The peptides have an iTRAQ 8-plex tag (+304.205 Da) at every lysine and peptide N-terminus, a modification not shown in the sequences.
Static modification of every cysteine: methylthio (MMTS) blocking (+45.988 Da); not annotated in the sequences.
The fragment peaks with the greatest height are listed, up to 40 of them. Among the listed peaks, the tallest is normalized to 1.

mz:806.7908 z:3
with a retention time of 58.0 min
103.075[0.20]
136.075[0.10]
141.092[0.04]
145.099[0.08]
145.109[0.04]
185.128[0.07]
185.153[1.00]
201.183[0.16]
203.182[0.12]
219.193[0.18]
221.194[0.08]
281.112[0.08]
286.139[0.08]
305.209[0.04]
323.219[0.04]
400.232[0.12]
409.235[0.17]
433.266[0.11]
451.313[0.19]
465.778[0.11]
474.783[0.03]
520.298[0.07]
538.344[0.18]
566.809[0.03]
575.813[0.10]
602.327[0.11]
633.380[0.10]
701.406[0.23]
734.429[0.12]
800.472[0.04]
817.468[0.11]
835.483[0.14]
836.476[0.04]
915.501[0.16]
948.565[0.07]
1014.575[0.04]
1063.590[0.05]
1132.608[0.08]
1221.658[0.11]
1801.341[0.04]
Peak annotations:
451.313 → y1
538.344 → y2
701.406 → y3
800.472 → y4
915.501 → y5
1014.575 → y6
433.266 → b1
520.298 → b2
633.380 → b3
734.429 → b4
948.565 → b6
817.468 → b5-H2O
1132.608 → b8-NH3
286.139 → int. AVD
136.075 → Imm-Y
305.209 → whole tag
Putative peptide: QSITTINSALAVDVYSK (high)
Formula: C93[13C]14H180N26[15N]2O34 | Monoisotopic mass: 2417.3627 Da | Share of listed intensity explained: 35% | Bonds covered: 11 of 16 | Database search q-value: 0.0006 | Residues the ladder does not order: T5-I6, N7-A11

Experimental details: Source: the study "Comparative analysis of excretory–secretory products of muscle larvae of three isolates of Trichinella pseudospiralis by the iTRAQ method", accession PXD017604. Species sampled: Trichinella pseudospiralis. Excretory-secretory products of muscle larvae from three geographic isolates of Trichinella pseudospiralis (Russia, USA, Australia) were compared by iTRAQ-based quantitative proteomics. Each isolate was labelled with two iTRAQ channels, and all six were pooled, so every run holds all isolates. Recorded for this sample: material: excretory-secretory products of muscle larvae; time: muscle larva stage; isolates mixed: USA, Australia, Russia (2 channels each). Proteins were digested with trypsin. The peptides were measured on Q Exactive.